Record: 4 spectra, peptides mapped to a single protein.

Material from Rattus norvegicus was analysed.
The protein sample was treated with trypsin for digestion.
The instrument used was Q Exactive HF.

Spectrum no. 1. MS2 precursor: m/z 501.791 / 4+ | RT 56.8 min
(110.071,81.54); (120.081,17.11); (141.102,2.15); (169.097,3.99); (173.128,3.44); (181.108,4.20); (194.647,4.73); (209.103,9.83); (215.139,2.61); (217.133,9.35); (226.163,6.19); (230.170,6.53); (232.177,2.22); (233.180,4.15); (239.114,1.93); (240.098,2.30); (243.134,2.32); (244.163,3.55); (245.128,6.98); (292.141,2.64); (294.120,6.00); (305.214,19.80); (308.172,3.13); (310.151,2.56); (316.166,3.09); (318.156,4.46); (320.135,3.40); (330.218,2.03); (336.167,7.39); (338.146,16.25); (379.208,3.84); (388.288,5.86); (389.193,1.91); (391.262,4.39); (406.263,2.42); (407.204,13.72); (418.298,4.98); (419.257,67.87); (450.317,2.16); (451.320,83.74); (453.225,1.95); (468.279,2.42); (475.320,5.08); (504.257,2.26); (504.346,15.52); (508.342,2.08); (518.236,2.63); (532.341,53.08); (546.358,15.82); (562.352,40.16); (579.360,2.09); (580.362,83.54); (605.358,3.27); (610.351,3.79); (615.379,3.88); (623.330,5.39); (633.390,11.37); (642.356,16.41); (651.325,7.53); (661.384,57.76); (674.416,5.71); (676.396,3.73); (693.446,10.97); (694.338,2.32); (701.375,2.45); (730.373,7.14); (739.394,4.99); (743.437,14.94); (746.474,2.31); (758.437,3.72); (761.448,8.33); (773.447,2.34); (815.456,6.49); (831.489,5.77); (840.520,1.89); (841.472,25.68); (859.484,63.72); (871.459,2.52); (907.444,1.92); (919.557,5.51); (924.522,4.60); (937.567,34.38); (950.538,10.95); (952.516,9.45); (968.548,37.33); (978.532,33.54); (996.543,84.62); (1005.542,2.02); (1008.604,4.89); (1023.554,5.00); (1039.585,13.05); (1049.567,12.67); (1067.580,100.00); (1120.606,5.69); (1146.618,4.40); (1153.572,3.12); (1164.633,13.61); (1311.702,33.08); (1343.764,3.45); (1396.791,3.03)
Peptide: [+304.2071]-NIEPTHAPFIEK[+304.2071]
Confidence in the match: 99%
Peak labels: immonium H (110.07), immonium F (120.08), internal AP-CO (141.10), internal AP (169.10), internal HA-CO (181.11), internal HA (209.10), internal IE-CO (215.14), internal PF-CO (217.13), y1 2+ (226.16), internal TH (239.11), internal IE (243.13), internal PF (245.13), internal THA-H2O (292.14), tag ion (305.21), internal THA (310.15), internal APF (316.17), internal PTH-H2O (318.16), internal PTH (336.17), a1 (391.26), internal PTHA (407.20), b1 (419.26), y1 (451.32), internal HAPF (453.23), internal PTHAP (504.26), a2 (504.35), b2 (532.34), y2-H2O (562.35), y2 (580.36), a3 (633.39), internal PTHAPF (651.33), b3 (661.38), y3 (693.45), b4 (758.44), a5 (831.49), y4 (840.52), b5-H2O (841.47), b5 (859.48), y5-H2O (919.56), y5 (937.57), a6 (968.55), b6-H2O (978.53), b6 (996.54), y6 (1008.60), a7 (1039.59), b7-H2O (1049.57), b7 (1067.58), b8-H2O (1146.62), b8 (1164.63), b9 (1311.70), y9 (1343.76)

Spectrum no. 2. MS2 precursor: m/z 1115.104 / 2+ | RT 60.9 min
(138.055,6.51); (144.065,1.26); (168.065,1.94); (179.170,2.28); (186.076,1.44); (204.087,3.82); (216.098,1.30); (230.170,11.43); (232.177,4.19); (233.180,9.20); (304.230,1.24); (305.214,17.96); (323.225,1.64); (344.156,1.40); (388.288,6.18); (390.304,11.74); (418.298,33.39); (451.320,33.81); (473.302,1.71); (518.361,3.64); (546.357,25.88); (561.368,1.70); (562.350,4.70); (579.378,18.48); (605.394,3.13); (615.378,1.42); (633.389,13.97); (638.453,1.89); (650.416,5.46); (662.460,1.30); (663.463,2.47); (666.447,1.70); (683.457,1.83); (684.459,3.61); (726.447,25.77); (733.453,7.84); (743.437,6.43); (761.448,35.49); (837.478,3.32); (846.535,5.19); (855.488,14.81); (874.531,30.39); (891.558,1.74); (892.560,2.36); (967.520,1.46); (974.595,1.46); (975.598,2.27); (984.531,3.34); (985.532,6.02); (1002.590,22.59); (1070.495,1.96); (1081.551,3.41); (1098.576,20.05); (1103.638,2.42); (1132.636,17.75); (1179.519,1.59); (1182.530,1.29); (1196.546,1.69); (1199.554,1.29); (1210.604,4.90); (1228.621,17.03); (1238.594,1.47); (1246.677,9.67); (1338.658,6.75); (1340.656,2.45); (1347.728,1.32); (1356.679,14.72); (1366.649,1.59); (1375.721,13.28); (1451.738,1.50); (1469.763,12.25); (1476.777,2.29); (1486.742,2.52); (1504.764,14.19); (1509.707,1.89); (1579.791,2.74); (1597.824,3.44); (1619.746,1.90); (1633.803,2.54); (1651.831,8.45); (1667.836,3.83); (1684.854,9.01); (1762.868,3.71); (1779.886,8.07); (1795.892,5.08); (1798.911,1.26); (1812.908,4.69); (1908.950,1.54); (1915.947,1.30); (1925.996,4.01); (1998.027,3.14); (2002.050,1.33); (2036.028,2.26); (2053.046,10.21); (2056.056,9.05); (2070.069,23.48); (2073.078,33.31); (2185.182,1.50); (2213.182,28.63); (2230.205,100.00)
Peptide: [+304.2071]-LQSQLQENEEFQK[+304.2071]
Confidence in the match: 99%
Peak labels: tag ion (305.21), internal QSQ (344.16), a1 (390.30), b1 (418.30), y1 (451.32), a2 (518.36), b2 (546.36), y2-H2O (561.37), y2-NH3 (562.35), y2 (579.38), a3 (605.39), b3-H2O (615.38), b3 (633.39), y3 (726.45), a4 (733.45), b4-H2O (743.44), b4 (761.45), y4-H2O (837.48), a5 (846.54), y4 (855.49), b5 (874.53), a6 (974.60), y5 (984.53), b6 (1002.59), y6-NH3 (1081.55), y6 (1098.58), y8-NH3 (1338.66), y9-NH3 (1451.74), b10-NH3 (1486.74), y10-NH3 (1579.79), b11-NH3 (1633.80)

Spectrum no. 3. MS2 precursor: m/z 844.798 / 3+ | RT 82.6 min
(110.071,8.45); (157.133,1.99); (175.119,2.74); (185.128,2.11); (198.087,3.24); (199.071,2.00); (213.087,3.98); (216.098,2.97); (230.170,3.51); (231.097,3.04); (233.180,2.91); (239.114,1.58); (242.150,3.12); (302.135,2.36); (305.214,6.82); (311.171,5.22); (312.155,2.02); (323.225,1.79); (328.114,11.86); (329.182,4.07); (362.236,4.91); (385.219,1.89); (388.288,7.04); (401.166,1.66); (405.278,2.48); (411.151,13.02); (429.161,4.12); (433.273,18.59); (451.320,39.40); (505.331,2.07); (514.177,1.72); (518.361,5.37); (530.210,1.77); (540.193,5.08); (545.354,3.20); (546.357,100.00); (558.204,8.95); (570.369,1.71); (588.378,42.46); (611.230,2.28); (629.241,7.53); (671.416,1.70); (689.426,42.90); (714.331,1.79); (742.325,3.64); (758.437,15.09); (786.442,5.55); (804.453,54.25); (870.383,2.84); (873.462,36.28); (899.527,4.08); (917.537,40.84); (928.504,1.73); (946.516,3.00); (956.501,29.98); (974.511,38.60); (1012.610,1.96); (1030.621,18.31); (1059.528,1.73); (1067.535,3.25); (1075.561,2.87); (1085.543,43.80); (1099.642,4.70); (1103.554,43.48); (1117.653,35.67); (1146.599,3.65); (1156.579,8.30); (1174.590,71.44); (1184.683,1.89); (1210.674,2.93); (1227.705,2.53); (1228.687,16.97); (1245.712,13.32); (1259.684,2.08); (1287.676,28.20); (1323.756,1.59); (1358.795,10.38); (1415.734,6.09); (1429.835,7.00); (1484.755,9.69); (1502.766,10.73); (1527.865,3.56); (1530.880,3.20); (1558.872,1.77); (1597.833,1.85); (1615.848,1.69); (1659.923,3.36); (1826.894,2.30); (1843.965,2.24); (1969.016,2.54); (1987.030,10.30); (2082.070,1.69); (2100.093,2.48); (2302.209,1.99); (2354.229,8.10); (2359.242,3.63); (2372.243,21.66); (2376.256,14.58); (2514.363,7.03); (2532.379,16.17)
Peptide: [+304.2071]-GALPDDTEALQSLIDTHK[+304.2071]
Confidence in the match: 99%
Peak labels: immonium H (110.07), internal AL-CO (157.13), internal AL (185.13), internal QS-H2O (198.09), internal PD (213.09), internal QS (216.10), internal TE (231.10), internal TH (239.11), internal LQ (242.15), internal TEA (302.14), tag ion (305.21), internal LQS-H2O (311.17), internal PDD (328.11), internal LQS (329.18), b1 (362.24), a2 (405.28), internal PDDT (429.16), b2 (433.27), y1 (451.32), a3 (518.36), b3 (546.36), internal PDDTE (558.20), y2-H2O (570.37), y2 (588.38), internal PDDTEA (629.24), y3-H2O (671.42), y3 (689.43), b5 (758.44), y4-H2O (786.44), y4 (804.45), b6 (873.46), y5-H2O (899.53), y5 (917.54), a7 (946.52), b7-H2O (956.50), b7 (974.51), y6-H2O (1012.61), y6 (1030.62), a8 (1075.56), b8-H2O (1085.54), y7-H2O (1099.64), b8 (1103.55), y7 (1117.65), a9 (1146.60), b9-H2O (1156.58), b9 (1174.59), y8-H2O (1227.71), y8-NH3 (1228.69), y8 (1245.71), a10 (1259.68), b10 (1287.68), y9 (1358.80), b11 (1415.73), y10 (1429.84), b12-H2O (1484.76), b12 (1502.77), y11 (1558.87), b13-H2O (1597.83), b13 (1615.85), y12 (1659.92), b15 (1843.97), y15-H2O (1969.02), y15 (1987.03), b17 (2082.07), precursor (2532.38)

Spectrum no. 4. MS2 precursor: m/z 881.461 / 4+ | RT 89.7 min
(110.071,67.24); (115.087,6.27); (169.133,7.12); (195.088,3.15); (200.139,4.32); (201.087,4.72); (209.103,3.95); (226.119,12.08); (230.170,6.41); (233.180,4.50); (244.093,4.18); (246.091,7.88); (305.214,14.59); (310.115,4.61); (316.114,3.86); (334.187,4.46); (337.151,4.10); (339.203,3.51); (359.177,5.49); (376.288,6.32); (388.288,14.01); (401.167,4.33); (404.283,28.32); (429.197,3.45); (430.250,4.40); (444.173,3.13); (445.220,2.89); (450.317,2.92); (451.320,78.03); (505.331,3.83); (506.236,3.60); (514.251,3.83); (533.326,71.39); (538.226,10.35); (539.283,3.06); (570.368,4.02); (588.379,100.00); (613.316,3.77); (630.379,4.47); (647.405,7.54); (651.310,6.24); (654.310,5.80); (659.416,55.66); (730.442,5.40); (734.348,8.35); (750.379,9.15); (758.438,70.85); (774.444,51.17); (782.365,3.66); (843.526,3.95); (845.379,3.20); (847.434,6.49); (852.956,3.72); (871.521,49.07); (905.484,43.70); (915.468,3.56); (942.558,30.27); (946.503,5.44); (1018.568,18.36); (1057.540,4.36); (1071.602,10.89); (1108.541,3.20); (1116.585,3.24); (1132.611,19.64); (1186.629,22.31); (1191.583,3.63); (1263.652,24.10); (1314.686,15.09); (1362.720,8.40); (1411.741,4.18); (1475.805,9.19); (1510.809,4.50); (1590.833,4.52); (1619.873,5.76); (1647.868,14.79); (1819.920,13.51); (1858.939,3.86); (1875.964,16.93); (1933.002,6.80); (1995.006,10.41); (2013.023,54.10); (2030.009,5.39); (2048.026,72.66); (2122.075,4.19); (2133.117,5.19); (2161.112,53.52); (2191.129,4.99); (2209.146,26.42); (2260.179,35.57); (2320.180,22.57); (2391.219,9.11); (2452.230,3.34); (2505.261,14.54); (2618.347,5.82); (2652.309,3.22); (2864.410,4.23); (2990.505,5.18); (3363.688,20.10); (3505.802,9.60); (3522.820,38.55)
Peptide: [+304.2071]-VEPQLAEDQPVHGDLDLVMNLMDAHK[+304.2071]
Confidence in the match: 99%
Peak labels: immonium H (110.07), internal HG (195.09), internal AE (201.09), internal AH (209.10), internal PQ (226.12), internal DQ (244.09), internal MN (246.09), tag ion (305.21), internal HGD (310.12), internal AED (316.11), internal PVH (334.19), internal PQL (339.20), internal MNL (359.18), a1 (376.29), internal GDLD (401.17), b1 (404.28), internal LAED (429.20), internal AEDQ (444.17), y1 (451.32), a2 (505.33), internal PVHGD (506.24), b2 (533.33), internal PQLAE (539.28), y2-H2O (570.37), y2 (588.38), b3 (630.38), internal PQLAED (654.31), y3 (659.42), a4 (730.44), b4 (758.44), y4 (774.44), a5 (843.53), b5 (871.52), y5 (905.48), b6 (942.56), y6 (1018.57), b7 (1071.60), y7 (1132.61), b8 (1186.63), y8 (1263.65), b9 (1314.69), y9 (1362.72), b10 (1411.74), y10 (1475.81), b11 (1510.81), y11 (1590.83), a12 (1619.87), b12 (1647.87), b14 (1819.92), y14-NH3 (1858.94), y14 (1875.96), b15 (1933.00), y15-H2O (1995.01), y15 (2013.02), b16-H2O (2030.01), b16 (2048.03), a17 (2133.12), b17 (2161.11), y17-H2O (2191.13), y17 (2209.15), b18 (2260.18), y18-NH3 (2320.18), b19 (2391.22), y19 (2452.23), b20 (2505.26), b21 (2618.35), y21 (2652.31), b23 (2864.41), y24 (2990.51), precursor (3522.82)

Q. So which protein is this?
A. Microtubule-actin cross-linking factor 1 (Macf1, D3ZHV2).